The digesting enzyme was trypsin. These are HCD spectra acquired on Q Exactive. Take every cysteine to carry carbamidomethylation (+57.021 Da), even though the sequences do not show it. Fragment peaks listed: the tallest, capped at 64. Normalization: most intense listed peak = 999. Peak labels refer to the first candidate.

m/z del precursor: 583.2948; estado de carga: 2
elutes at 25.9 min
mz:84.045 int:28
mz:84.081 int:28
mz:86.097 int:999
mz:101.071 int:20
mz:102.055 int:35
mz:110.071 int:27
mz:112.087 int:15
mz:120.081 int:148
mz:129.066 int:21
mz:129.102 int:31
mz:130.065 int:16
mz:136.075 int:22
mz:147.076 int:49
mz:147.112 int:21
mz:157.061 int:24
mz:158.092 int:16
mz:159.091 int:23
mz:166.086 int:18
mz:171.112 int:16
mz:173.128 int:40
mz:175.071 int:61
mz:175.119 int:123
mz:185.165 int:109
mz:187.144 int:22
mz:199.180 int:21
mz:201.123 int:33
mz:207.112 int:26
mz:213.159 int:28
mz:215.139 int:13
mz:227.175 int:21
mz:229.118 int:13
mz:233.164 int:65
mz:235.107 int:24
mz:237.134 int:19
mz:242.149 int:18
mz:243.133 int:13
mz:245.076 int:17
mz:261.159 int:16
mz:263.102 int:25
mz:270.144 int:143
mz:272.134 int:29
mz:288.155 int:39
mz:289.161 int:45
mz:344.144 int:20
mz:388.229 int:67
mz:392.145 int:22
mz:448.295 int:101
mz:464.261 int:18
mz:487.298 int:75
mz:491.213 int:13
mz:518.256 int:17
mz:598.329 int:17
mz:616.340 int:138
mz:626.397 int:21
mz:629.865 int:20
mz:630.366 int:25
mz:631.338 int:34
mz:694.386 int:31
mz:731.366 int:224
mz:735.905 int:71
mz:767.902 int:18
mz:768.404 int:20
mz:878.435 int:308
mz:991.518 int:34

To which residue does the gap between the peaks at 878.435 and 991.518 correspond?
Delta = 113.083; match: leucine or isoleucine (L/I) (residue mass 113.084).

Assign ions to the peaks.
175.119 (y1), 289.161 (y2), 388.229 (y3), 487.298 (y4), 616.340 (y5), 731.366 (y6), 878.435 (y7), 991.518 (y8), 175.071 (b2), 288.155 (b3), 158.092 (y1-17), 272.134 (y2-17), 598.329 (y5-18), 157.061 (b2-18), 270.144 (b3-18), 147.076 (a2), 173.128 (internal-SI-28), 201.123 (internal-SI), 229.118 (internal-EV), 233.164 (internal-IF-28), 235.107 (internal-FD-28), 245.076 (internal-DE), 261.159 (internal-IF), 263.102 (internal-FD), 344.144 (internal-DEV), 392.145 (internal-FDE), 491.213 (internal-FDEV), 84.045 (imm E-18), 86.097 (imm L/I), 102.055 (imm E), 112.087 (imm R-17), 120.081 (imm F)

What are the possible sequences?
SSIFDEVVNR [secure]